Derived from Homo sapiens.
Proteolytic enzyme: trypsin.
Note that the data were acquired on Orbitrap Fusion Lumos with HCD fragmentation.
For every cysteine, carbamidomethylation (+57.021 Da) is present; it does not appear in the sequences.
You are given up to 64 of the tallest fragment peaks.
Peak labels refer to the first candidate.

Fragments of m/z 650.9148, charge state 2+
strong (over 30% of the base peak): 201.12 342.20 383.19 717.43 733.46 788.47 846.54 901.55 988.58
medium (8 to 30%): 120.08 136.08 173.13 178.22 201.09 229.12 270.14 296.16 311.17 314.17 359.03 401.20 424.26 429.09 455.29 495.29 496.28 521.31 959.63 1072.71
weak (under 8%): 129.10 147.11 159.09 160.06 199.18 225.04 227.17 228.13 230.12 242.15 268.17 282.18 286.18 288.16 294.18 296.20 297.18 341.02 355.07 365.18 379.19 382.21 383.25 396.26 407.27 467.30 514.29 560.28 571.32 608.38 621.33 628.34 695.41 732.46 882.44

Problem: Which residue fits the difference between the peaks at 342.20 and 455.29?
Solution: Observed 113.09, residue mass 113.08, matched to leucine or isoleucine (L/I).

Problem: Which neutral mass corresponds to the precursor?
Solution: 1299.815 Da, calculated as (m/z − 1.00728) × 2.

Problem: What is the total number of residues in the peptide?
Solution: Residue count: 11.

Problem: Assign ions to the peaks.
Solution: 282.18 -> y2 +PR(+10), 733.46 -> y6, 846.54 -> y7 +L, 959.63 -> y8 +L, 1072.71 -> y9 +L, 229.12 -> b2 +DI, 342.20 -> b3 +L, 455.29 -> b4 +L, 201.12 -> a2

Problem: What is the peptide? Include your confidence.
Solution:
1) DILLLPLQLPR(+10) (prob. 99%)